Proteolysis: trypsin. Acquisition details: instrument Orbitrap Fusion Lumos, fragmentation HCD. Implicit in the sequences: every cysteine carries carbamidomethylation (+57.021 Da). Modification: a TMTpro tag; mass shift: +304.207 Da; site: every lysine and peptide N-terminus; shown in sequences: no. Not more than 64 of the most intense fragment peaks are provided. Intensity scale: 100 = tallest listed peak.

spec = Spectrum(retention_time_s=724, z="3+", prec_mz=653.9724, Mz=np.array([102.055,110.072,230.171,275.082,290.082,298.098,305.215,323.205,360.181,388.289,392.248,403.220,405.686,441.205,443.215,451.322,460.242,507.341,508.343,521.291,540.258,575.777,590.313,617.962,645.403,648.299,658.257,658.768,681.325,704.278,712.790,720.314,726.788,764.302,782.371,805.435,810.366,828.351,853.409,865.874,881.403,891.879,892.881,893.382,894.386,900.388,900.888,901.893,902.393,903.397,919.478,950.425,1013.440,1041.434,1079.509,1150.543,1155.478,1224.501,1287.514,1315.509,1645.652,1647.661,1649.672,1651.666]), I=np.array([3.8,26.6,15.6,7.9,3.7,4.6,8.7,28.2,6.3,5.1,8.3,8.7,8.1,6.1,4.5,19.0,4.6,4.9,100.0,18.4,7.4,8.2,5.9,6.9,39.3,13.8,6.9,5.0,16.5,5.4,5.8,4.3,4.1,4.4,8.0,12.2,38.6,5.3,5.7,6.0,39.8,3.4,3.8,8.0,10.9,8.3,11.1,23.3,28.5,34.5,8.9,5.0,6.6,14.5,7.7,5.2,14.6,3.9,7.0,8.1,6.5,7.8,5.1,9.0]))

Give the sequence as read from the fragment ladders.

Precursor neutral mass is 1958.895 Da (m/z 653.9724, charge state 3+).

y ions read from the C-terminal end; the starting point is water plus a proton (19.018):
y1 451.322: +432.304 = K(+304.21)
y2 508.343: +57.021 = G
y3 645.403: +137.060 = H
y4 805.435: +160.032 = C(+57.02)
y5 919.478: +114.043 = N
y6 1079.509: +160.031 = C(+57.02)
y7 1150.543: +71.034 = A
From the last y ion to the whole peptide (MH+): 809.36 = an unassigned stretch

Reading from the N-terminal end, the b series starts at a proton (1.007):
b1 392.248: +391.241 = S with the terminal +304.21
b2 521.291: +129.043 = E
b3 681.325: +160.034 = C(+57.02)
b4 810.366: +129.041 = E
b5 881.403: +71.037 = A
b6 1041.434: +160.031 = C(+57.02)
b7 1155.478: +114.044 = N
b8 1315.509: +160.031 = C(+57.02)
Whole peptide (MH+, less water) minus the last b ion: 626.38 = an unassigned stretch

The matched peptide is SECEACNCHGK, calculated mass 1958.889 Da.

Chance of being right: 0.99
Labelled peaks: y1 (451.322) | y2 (508.343) | y3 (645.403) | y3^2 (323.205) | y4 (805.435) | y4^2 (403.220) | y5 (919.478) | y5^2 (460.242) | y6 (1079.509) | y6^2 (540.258) | y7 (1150.543) | y7^2 (575.777) | y9^2 (720.314) | b1 (392.248) | b2 (521.291) | b3 (681.325) | b4 (810.366) | b5 (881.403) | b6 (1041.434) | b7 (1155.478) | b8 (1315.509) | b9^2 (726.788) | a4 (782.371) | a5 (853.409) | a6 (1013.440) | a8 (1287.514) | parent-NH3^3 (648.299) | int(CN) (275.082) | int(EC) (290.082) | int(CH) (298.098) | imm(E) (102.055) | imm(H) (110.072) | whole tag (305.215)